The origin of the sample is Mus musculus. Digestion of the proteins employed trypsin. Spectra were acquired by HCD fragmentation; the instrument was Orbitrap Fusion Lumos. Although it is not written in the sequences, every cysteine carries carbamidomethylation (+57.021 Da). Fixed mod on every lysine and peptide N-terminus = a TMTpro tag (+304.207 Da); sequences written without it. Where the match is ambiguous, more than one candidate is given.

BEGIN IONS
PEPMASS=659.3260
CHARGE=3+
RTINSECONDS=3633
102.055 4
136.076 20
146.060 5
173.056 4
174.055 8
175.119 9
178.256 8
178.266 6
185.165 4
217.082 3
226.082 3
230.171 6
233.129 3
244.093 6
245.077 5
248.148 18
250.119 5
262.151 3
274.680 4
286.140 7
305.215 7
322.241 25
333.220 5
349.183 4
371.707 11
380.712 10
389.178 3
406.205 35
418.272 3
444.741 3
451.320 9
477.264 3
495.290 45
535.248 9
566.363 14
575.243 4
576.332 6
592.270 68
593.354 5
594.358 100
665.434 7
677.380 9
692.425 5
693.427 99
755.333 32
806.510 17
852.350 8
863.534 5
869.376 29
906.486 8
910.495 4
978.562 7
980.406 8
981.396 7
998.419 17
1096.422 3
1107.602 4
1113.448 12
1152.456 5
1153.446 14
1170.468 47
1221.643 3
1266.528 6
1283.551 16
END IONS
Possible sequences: {"W[Trp->Kynurenin]VVIGDENYGEGSSR": "probable, 90%"}
Modifications: oxidation to kynurenine on W1
Chemical formula: C79[13C]7H131N21[15N]2O30
Monoisotopic mass: 1974.9608 Da
Error: -2.3 ppm
Bond coverage: 14 of 14
From protein: Aconitate hydratase, mitochondrial (Aco2, Q99KI0)
Precursor neutral mass: 1974.956 Da
Order taken from the database: none
Explained peaks:
102.055	imm. E
136.076	imm. Y
173.056	internal GD
175.119	y1
217.082	internal DE-CO
226.082	internal EN-H2O
244.093	internal EN
245.077	internal DE
262.151	y2
286.140	internal IGD
305.215	intact tag
349.183	y3
389.178	y4-NH3
406.205	y4
495.290	b1
535.248	y5
566.363	a2
575.243	y6-NH3
592.270	y6
594.358	b2
665.434	a3
693.427	b3
755.333	y7
806.510	b4
852.350	y8-NH3
863.534	b5
869.376	y8
978.562	b6
980.406	y9-H2O
981.396	y9-NH3
998.419	y9
1096.422	y10-NH3
1107.602	b7
1113.448	y10
1152.456	y11-H2O
1153.446	y11-NH3
1170.468	y11
1221.643	b8
1266.528	y12-NH3
1283.551	y12